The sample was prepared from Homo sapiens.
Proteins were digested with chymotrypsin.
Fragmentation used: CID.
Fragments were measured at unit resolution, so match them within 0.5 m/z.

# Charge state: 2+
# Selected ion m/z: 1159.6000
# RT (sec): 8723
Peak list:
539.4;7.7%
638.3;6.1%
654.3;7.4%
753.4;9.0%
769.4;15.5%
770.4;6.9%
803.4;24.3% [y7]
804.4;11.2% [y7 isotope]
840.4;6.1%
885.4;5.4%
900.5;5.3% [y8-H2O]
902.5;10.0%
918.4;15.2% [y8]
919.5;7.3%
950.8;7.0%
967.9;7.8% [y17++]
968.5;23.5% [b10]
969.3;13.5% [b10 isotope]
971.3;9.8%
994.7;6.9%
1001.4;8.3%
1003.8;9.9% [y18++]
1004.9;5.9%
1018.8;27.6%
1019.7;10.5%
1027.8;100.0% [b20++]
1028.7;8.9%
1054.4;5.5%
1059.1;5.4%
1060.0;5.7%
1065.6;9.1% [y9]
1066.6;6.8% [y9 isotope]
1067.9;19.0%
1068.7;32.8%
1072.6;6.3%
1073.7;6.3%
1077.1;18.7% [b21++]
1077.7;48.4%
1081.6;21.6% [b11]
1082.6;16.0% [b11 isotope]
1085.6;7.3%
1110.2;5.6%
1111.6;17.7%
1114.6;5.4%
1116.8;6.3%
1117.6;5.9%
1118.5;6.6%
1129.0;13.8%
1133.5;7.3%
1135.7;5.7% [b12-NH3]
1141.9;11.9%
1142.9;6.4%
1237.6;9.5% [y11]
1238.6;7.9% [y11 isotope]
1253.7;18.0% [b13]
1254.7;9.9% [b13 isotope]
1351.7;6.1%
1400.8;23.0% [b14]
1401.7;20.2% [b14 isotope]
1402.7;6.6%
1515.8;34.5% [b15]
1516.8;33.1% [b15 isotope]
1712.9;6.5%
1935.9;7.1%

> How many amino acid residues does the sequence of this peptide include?
The peptide is 22 residues long.

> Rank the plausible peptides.
IAGAAPTKEELATFDPVDNIVF
Probability: 0.99
Not ruled out: none

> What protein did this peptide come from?
Apolipoprotein M (APOM, O95445), residues 50 to 71.